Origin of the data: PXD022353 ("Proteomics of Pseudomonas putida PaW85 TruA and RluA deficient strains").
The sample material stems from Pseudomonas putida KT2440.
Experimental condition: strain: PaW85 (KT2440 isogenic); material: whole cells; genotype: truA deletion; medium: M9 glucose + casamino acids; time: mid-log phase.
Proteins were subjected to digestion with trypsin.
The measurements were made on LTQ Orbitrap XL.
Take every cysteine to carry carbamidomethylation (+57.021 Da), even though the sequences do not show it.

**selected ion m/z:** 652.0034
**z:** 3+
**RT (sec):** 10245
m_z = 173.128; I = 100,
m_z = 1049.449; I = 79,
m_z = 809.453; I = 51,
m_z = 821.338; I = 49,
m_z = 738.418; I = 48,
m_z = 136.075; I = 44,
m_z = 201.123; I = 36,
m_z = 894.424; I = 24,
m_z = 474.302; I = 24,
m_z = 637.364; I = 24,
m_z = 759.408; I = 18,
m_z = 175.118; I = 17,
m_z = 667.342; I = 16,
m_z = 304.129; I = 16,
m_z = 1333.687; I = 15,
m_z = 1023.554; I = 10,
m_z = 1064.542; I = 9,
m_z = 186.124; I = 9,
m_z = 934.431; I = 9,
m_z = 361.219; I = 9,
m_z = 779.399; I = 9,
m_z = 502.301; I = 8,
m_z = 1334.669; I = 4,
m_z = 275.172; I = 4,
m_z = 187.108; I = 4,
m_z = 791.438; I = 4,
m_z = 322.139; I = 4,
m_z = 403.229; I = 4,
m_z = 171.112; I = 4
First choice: SIASYVPTAGLDNYVQGAK - 90%
Mods: none
Mass error: +2.1 ppm
Bonds covered: 8 of 18
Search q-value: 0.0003
From protein: Beta-ketoacyl-acyl-carrier-protein synthase I (PP_4379, Q88ES4)
Location: 6-24
Taxon: Pseudomonas putida
Residues the ladder does not order: S1-I2, A3-V6, P7-A9, G10-L11, N13-Y14, G17-K19
Ion assignments: 136.075 (immonium Y), 171.112 (internal GL), 173.128 (a2), 201.123 (b2), 275.172 (y3), 304.129 (internal ASY-H2O), 322.139 (internal ASY), 403.229 (y4), 502.301 (y5), 667.342 (y13++), 779.399 (y7), 894.424 (y8), 1064.542 (y10), 1333.687 (y13)
Likely also present: ARYEDEGIDVATYLSVR (3+), giving 175.118 (y1), 361.219 (y3), 474.302 (y4), 637.364 (y5), 738.418 (y6), 809.453 (y7), 934.431 (b8), 1023.554 (y9), 1049.449 (b9)